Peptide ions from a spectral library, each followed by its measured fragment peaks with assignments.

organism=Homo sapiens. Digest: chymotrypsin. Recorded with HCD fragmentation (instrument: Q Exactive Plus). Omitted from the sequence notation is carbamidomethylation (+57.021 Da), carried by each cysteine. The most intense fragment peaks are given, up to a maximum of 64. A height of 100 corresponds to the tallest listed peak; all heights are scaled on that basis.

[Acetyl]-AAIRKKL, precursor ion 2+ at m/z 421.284
110.071   13
114.055   28 b1
115.087   3
120.081   5
129.102   61
132.102   11 y1
136.075   8
147.113   5
157.133   8
185.092   14 b2
201.123   7
217.118   6
243.170   6 y2-NH3
253.166   5
257.198   5 KK internal
260.197   16 y2
263.693   7
268.176   5
270.183   6 a3
290.700   5
298.176   3 b3
299.213   38
300.201   4
308.217   8
324.205   3
328.202   9
329.241   11 y5++
334.733   6
341.230   3 AIR internal
346.730   14 b6-H2O++
347.225   8 b6-NH3++
355.736   100 b6++
364.741   59
385.863   4
388.290   4 y3
395.197   3
396.272   3
398.282   10
398.774   3
400.279   8
403.274   9
412.279   17 precursor-H2O++
412.773   26 precursor-NH3++
413.302   11
444.247   4
453.729   7
454.279   9 b4
469.322   7 AIRK internal
471.302   10
517.776   10
526.382   12 y4-H2O
527.371   6 y4-NH3
536.778   3
544.393   24 y4
578.290   5
582.372   46 b5
592.286   7
597.419   27
599.397   9
600.392   7
615.430   8
657.478   24 y5
710.467   14 b6
728.502   64
Probability: 0.98

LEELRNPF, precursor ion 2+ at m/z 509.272
100.496   3
101.071   6
102.055   14 E immonium
110.072   10
120.081   27 F immonium
129.102   26
130.065   3
132.102   3
133.043   3
136.076   6
159.092   12
166.086   15 y1
170.060   3
185.165   3
187.144   33
188.071   4
197.129   6
201.124   3
205.098   3
215.139   90 a2
219.149   3
229.155   8
231.124   8
243.134   47 b2
246.127   4
253.166   7
263.139   32 y2
270.192   4 LR internal
302.150   17
321.132   3
343.129   3
372.177   6 b3
377.184   3 y3
384.234   3 LRN internal
399.235   6 ELR internal
495.265   4
513.279   8 ELRN internal
528.278   3 EELR internal
533.282   15 y4
544.253   3
624.310   6
627.326   4
628.346   3
641.364   9 b5
642.315   4
646.368   36 y5
685.401   4
692.405   5
693.410   6
712.411   3
713.393   7
727.414   5 a6
738.370   4
740.405   4
748.333   3
750.415   4
750.930   5
755.404   27 b6
757.397   11 y6-H2O
758.389   7 y6-NH3
775.409   100 y6
804.453   4
886.441   9 y7-H2O
904.452   48 y7
Probability: 0.99

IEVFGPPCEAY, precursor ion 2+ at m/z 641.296
101.071   7
102.055   22 E immonium
104.053   7
110.071   16
115.087   8
120.081   78 F immonium
127.086   8 GP-CO internal
129.102   52
132.102   10
133.043   9 C(cam) immonium
136.076   68 Y immonium
143.118   7
155.081   16 GP internal
157.133   9
159.091   6
165.054   36
166.086   28
171.113   7
178.053   7
182.081   98 y1
201.123   8
207.113   6
210.025   19
215.139   31 a2
219.149   7
226.118   6
227.102   10
229.154   9
243.133   100 b2
244.132   10
253.118   32 y2
258.091   7 PC internal
260.023   6
263.138   16
321.159   6
322.175   8
342.202   35 b3
355.142   8 PPC internal
387.133   10 PCE internal
391.696   12
407.192   7
412.165   10 GPPC internal
450.196   6
456.191   6
458.170   7 PCEA internal
484.184   25 PPCE internal
518.780   7
541.205   22
546.292   9 b5
555.220   18 PPCEA internal
556.292   14
612.243   15
639.245   11 y5
643.344   9 b6
685.322   11
688.271   7
736.294   40 y6
753.346   8
763.412   6
782.382   38
793.313   13 y7
809.408   7
818.361   7
1002.458   7
Probability: 0.99

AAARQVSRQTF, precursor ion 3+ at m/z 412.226
101.071   7 Q immonium
102.055   11
104.053   6
110.072   28
115.087   34 a2
118.086   12
120.081   48 F immonium
129.102   100
130.050   6
132.102   12
136.076   22
141.102   8
143.082   16 b2
143.118   6
150.058   6
156.077   10
165.055   8
166.086   23 y1
169.097   9
182.081   12
187.144   15
199.181   7
206.656   7
240.134   7
263.139   5
285.179   8
286.151   5
303.696   7
327.213   5
346.203   6
401.757   7
403.239   6
426.276   7
440.299   14
450.260   7
453.207   8
462.248   9
473.272   12
474.801   6
484.773   6 b9++
487.268   7
496.325   6
498.271   5
505.264   8
510.322   9
513.287   7
521.301   17
526.292   8 b10-H2O++
529.275   8
535.294   7 b10++
537.795   15 y9-H2O++
538.292   19 y9-H2O++ isotope
540.360   8
546.799   82 y9++
551.297   7 y4
551.794   15
568.361   15
571.294   18
573.314   8 y10-H2O++
573.803   11 y10-NH3++
581.304   7
582.318   73 y10++
638.326   12 y5
696.327   8
Probability: 0.99

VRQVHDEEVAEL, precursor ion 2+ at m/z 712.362
102.055   2 E immonium
110.071   2 H immonium
129.102   3
132.102   3 y1
171.112   2 VA internal
173.092   4 AE-CO internal
178.053   3
182.081   1
197.128   3
201.087   13 AE internal
210.025   8
239.149   1 b2-NH3
243.133   15 y2-H2O
245.075   1 DE internal
259.092   1 EE internal
261.144   3 y2
293.113   1
300.155   2 EVA internal
310.684   1
314.170   2 y3-H2O
332.178   2 y3
368.197   9 b6++
374.119   3 DEE internal
384.235   1 b3
411.186   1
418.722   3
432.719   17 b7++
455.306   2 a4
473.184   1 DEEV internal
483.242   11
483.304   5 b4
488.234   3 b8-H2O++
497.240   100 b8++
508.272   1
522.264   1
523.771   3
532.776   19
537.768   4 b9-H2O++
546.774   50 b9++
560.297   1 y5
568.294   2
573.288   3 b10-H2O++
582.293   30 b10++
620.362   9 b5
622.312   1
632.817   2
646.814   17 b11++
681.273   1
689.773   1
690.281   1
703.358   2 precursor-H2O++
703.862   2 precursor-H2O++ isotope
735.387   9 b6
810.325   1
864.436   5 b7
941.414   2 y8
965.483   2 a8
979.491   2
993.472   15 b8
1064.546   4 a9
1092.540   8 b9
1135.585   3 a10
1163.578   8 b10
1292.627   2 b11
Probability: 0.99